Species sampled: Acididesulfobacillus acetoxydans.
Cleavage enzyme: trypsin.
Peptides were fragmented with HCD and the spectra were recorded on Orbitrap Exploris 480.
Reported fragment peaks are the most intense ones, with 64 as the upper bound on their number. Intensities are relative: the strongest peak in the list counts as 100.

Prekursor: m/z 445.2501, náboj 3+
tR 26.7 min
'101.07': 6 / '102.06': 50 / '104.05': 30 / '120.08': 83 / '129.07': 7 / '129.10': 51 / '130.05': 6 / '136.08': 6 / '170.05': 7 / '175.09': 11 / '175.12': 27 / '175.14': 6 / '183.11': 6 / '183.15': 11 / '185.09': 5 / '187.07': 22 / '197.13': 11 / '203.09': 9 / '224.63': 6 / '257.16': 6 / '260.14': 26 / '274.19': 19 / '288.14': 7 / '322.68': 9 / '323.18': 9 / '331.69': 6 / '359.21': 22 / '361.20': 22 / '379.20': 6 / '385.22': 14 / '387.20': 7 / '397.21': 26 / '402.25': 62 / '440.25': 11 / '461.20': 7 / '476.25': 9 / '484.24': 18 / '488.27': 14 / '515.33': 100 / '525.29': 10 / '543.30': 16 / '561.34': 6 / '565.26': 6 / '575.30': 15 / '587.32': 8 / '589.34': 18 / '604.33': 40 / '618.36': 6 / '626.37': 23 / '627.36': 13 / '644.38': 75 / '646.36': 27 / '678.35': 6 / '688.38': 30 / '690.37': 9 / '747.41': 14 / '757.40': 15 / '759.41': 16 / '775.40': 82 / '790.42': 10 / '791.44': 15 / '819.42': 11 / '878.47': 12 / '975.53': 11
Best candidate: MKVPSFELQVR (very strong)
Modifications: none | Calculated mass: 1332.7224 Da | Matched intensity: 54% | Bond coverage: 9 of 10 | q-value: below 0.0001 | Source protein: Creatinase/Aminopeptidase P/Spt16, N-terminal (DEACI_0686, A0A8S0XV61) | Residues: 1-11 | Taxon: Acididesulfobacillus acetoxydans | Observed mass: 1332.728 Da
Fragment ions:
101.07 → immonium Q
102.06 → immonium E
104.05 → immonium M
120.08 → immonium F
175.12 → y1
185.09 → internal PS
197.13 → internal VP
257.16 → y2-NH3
260.14 → b2
274.19 → y2
322.68 → y5++
359.21 → b3
385.22 → y3-NH3
402.25 → y3
488.27 → y8++
515.33 → y4
525.29 → b5-H2O
543.30 → b5
626.37 → y5-H2O
627.36 → y5-NH3
644.38 → y5
690.37 → b6
791.44 → y6
819.42 → b7
878.47 → y7
975.53 → y8